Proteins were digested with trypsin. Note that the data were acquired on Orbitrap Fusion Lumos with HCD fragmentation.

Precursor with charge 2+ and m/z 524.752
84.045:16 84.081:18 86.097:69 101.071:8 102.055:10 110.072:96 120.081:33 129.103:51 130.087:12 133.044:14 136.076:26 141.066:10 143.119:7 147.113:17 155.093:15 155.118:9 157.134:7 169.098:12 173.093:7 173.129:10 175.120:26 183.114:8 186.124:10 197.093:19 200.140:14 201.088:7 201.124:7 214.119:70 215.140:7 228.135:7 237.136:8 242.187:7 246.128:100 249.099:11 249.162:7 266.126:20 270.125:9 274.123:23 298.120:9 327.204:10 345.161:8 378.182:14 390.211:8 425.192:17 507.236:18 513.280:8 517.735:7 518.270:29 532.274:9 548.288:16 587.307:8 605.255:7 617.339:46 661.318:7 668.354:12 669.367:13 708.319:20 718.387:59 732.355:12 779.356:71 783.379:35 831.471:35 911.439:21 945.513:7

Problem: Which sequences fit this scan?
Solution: {"HQDFFQAR": "95%"}

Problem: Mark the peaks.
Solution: 175.120 is y1; 668.354 is y5; 783.379 is y6; 911.439 is y7; 266.126 is b2; 249.099 is b2-17; 84.045 is Q-17 immonium; 101.071 is Q immonium; 110.072 is H immonium; 120.081 is F immonium

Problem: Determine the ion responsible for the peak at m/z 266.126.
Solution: The m/z 266.126 peak is b2, meaning the first 2 residues (HQ), charge 1+.

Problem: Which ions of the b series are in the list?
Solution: b2.